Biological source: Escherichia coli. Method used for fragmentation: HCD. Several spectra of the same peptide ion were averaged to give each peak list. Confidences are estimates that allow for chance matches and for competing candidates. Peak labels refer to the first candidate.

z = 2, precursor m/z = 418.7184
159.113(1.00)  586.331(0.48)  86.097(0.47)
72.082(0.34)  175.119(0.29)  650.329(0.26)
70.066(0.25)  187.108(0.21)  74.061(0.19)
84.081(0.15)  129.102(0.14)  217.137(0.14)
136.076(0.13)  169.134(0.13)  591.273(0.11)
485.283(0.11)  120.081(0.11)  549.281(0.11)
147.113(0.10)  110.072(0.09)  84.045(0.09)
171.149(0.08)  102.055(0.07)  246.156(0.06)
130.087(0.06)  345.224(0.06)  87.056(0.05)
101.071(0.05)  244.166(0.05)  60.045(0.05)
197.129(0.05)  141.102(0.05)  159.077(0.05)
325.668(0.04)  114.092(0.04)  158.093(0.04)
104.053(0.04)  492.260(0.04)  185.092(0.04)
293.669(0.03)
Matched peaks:
175.119 y1
246.156 y2
345.224 y3
492.260 y4
549.281 y5
650.329 y6
325.668 y6²⁺
187.108 b2
158.093 y1-NH3
485.283 y5-CH4SO
586.331 y6-CH4SO
293.669 y6-CH4SO²⁺
60.045 a1
159.113 a2
159.077 int. TG
72.082 imm V
74.061 imm T
104.053 imm M
Rank 1: SVTGM[Oxidation]VAR
Probability: 0.99
Mods: oxidation on M5 | Calculated mass: 835.4222 Da | Explained intensity: 58% | Backbone bonds with an ion: 6 of 7 | From protein: Phosphoribosylformylglycinamidine synthase (purL, P15254) | Location: 659-666 | Protein's organism: Escherichia coli